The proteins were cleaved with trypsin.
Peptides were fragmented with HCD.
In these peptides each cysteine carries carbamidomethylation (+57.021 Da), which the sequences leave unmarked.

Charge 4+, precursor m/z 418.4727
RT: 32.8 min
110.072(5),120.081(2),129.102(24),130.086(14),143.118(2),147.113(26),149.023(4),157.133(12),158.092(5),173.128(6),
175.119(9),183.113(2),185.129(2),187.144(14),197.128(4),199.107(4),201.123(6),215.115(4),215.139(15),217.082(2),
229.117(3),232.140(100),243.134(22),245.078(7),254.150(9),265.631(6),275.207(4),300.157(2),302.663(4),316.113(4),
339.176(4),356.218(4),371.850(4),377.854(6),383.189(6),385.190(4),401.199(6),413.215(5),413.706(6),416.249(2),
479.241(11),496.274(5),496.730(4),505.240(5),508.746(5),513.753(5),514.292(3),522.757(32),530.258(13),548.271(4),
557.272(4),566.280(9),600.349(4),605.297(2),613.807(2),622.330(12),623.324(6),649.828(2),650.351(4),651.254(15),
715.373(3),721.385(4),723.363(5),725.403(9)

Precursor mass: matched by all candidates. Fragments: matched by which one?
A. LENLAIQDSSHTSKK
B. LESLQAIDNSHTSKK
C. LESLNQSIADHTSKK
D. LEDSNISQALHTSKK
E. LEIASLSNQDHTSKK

E. Count the b and y ions that match: 4 for A, 4 for B, 5 for C, 4 for D and 9 for E.

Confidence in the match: 0.99
Interpreted peaks: H immonium 110.072, y1-H2O 129.102, y1-NH3 130.086, y1 147.113, a2 215.139, b2 243.134, y2 275.207, b3 356.218, y7-H2O^2 413.215, y7-NH3^2 413.706, y8^2 479.241, b5-H2O 496.274, y9-H2O^2 513.753, b5 514.292, y9^2 522.757, y5 600.349, y11-H2O^2 613.807, y6 715.373